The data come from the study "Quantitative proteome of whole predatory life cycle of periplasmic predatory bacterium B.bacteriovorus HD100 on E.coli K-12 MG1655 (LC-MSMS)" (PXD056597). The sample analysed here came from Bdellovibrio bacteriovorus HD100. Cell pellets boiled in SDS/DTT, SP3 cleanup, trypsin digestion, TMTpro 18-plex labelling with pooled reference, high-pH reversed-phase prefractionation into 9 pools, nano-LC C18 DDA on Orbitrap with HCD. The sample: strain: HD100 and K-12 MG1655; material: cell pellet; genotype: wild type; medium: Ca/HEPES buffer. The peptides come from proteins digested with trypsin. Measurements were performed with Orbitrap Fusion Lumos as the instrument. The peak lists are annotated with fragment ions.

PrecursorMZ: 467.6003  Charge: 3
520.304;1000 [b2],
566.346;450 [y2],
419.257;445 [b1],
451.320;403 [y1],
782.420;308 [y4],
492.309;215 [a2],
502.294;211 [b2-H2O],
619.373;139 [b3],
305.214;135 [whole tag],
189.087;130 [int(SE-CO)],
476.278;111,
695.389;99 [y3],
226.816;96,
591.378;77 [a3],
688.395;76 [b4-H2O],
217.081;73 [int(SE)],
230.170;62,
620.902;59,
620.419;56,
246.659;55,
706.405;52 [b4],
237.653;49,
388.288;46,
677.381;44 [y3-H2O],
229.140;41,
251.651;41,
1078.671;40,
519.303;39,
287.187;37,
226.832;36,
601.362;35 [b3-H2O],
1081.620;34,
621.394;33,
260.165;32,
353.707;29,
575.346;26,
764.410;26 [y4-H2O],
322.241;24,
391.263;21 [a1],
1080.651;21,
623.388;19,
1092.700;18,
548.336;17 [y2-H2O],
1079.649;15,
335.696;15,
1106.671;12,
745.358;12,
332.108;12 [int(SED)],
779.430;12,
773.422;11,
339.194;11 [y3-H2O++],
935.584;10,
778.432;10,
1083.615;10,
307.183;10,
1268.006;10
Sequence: [TMTpro]-NTVSEDK[TMTpro], very strong
Matched intensity: 78%; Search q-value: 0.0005; Protein: Type II secretion system protein GspG C-terminal domain-containing protein (Bd0224, Q6MR74); Taxon: Bdellovibrio bacteriovorus; Measured neutral mass: 1399.779 Da; Order not shown by the fragments: none